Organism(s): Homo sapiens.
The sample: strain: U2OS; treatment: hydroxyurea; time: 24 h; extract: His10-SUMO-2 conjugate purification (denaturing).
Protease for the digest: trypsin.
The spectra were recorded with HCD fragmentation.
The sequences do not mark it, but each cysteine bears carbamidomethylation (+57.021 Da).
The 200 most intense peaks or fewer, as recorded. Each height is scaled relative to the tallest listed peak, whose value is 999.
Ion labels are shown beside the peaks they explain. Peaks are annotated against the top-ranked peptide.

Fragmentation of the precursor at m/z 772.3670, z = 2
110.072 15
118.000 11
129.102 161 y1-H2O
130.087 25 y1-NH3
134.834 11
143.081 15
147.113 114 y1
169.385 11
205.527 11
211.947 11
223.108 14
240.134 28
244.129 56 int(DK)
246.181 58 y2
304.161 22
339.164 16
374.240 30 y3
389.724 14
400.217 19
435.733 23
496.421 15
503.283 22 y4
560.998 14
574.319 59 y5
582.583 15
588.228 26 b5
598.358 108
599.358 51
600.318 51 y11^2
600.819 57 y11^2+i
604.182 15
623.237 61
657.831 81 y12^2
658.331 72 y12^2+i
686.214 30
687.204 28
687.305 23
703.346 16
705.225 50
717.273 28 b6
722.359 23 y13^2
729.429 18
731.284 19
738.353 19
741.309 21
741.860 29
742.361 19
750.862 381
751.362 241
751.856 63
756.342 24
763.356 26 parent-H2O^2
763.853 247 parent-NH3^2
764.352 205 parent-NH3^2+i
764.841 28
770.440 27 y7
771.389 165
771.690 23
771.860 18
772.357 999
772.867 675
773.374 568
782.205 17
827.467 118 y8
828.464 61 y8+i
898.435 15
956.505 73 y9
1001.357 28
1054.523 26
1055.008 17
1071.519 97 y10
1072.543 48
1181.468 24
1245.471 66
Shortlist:
* (carb)-GEDKDEGPVAEQVK: 0.99
Modifications: carbamylation on the N-terminus; Chemical formula: C63H102N18O27; Precursor mass error: +2.1 ppm; Bond coverage: 12 of 13; Protein match: Ataxin-2-like protein (ATXN2L, Q8WWM7); Residues: 642-655; Protein's organism: Homo sapiens; Measured neutral mass: 1542.719 Da; Order taken from the database: P8-V9